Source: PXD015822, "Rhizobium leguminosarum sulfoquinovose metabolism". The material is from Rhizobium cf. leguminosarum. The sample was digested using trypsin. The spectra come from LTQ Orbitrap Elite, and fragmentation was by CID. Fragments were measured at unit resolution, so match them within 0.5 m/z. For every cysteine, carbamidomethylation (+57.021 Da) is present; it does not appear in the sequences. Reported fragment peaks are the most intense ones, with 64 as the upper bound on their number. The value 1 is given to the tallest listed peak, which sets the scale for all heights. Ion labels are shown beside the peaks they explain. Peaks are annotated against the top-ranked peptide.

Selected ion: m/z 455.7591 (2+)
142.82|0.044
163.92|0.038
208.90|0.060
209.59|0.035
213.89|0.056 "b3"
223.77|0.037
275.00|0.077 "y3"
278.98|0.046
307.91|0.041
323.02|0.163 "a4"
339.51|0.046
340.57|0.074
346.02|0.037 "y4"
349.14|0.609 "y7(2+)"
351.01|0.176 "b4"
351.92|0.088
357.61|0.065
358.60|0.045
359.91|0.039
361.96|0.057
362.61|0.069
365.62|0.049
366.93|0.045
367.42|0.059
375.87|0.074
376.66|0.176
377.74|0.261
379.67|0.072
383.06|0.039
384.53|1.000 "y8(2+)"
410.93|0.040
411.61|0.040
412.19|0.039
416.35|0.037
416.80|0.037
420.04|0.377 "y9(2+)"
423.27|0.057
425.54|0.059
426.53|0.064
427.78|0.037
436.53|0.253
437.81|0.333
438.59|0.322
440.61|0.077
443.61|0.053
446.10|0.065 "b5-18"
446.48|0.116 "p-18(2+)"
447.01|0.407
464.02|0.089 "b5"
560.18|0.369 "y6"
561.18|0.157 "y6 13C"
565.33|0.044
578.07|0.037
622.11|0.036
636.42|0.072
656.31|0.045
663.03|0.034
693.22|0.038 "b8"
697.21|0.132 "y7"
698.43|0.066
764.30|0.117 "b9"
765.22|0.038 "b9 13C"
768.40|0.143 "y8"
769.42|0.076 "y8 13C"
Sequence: AAAHLTAGAK
Chance of being right: 99%
Error: +0.5 ppm | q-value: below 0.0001